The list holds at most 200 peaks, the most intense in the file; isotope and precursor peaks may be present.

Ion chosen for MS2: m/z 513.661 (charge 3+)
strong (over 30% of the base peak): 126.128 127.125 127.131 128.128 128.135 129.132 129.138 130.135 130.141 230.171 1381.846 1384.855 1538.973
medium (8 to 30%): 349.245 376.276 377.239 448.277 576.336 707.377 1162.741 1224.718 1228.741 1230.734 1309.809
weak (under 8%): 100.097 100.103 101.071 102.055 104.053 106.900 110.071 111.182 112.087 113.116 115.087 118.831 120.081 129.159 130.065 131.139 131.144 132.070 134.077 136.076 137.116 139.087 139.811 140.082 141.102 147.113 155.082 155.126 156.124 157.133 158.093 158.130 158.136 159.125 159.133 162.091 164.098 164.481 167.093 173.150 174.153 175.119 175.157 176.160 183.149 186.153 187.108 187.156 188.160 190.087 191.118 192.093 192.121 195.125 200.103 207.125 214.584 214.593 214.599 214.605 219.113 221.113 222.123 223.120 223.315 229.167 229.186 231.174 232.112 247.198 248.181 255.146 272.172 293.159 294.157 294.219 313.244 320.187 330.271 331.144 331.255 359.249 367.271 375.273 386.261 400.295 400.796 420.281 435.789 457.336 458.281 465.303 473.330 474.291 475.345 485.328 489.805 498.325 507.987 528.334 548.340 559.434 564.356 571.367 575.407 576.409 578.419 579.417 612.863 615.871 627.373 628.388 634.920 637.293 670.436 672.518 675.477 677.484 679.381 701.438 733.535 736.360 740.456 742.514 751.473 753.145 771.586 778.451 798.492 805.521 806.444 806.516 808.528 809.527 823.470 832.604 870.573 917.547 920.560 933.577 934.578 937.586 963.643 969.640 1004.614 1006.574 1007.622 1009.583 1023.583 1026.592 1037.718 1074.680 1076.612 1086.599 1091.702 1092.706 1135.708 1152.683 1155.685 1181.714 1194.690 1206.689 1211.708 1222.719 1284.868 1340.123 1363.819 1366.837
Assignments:
376.276,y1
733.535,y2
367.271,y2(2+)
832.604,y3
963.643,y4
1091.702,y5
1162.741,y6
377.239,b1
448.277,b2
576.336,b3
707.377,b4
806.444,b5
359.249,y1-NH3
1074.680,y5-NH3
349.245,a1
420.281,a2
548.340,a3
679.381,a4
778.451,a5
507.987,parent-NH3(3+)
1538.973,parent
101.071,imm(Q)
104.053,imm(M)
120.081,imm(F)
230.171,intact tag
126.128,reporter ion
127.125,reporter ion
127.131,reporter ion
128.128,reporter ion
128.135,reporter ion
129.132,reporter ion
129.138,reporter ion
130.135,reporter ion
130.141,reporter ion
131.139,reporter ion
131.144,reporter ion
231.174,intact tag iso1
1092.706,y5 iso1
Sequences that fit:
* (+229.16)-FAQMVK(+229.16)K(+229.16), confident
PTMs: a TMT 6/10/11-plex tag on the N-terminus, a TMT 6/10/11-plex tag on K6 and a TMT 6/10/11-plex tag on K7 | Elemental formula: C63[13C]12H126N13[15N]3O15S | Matched intensity: 71% | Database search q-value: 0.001 | Protein's organism: Homo sapiens | Order not shown by the fragments: none

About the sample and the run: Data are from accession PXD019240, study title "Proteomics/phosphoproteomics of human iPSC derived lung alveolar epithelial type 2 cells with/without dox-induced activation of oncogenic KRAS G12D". Biological source: Homo sapiens. Sample conditions: strain: iPSC line with NKX2-1 GFP and SFTPC tdTomato reporters; material: iPSC-derived alveolar epithelial type 2 cells; genotype: doxycycline-inducible KRAS G12D in AAVS1; extract: whole proteome; tmt mix: doxycycline vs vehicle. The proteins were cleaved with trypsin. The spectra were recorded on Q Exactive HF-X. The software merged each recognised isotope cluster into one peak at charge 1.